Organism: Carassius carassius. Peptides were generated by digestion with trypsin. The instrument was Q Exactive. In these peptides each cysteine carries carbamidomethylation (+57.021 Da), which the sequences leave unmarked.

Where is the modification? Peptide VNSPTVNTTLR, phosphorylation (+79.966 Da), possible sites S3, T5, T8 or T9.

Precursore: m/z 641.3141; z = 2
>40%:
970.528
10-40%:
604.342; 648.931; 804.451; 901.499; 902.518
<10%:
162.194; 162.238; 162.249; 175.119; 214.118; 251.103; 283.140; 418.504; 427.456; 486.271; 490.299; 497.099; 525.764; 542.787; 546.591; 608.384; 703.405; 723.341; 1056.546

Looking at y7+ at 804.451 and y8+ at 901.499, the match is with S3, not with T5. On the basis of y5+ at 604.342, y7+ at 804.451 and y8+ at 901.499, the site that fits is S3, not T8. Modification at S3 explains y5+ at 604.342, y7+ at 804.451 and y8+ at 901.499; modification at T9 does not. With the modification at S3, the peptide reads VNS[Phospho]PTVNTTLR.

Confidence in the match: 0.99
Fragment assignments:
y1+: 175.119
b2+: 214.118
b3-H3PO4+: 283.140
y4+: 490.299
y10-H3PO4++: 542.787
y5+: 604.342
y6+: 703.405
y7+: 804.451
y8+: 901.499
y9-H3PO4+: 970.528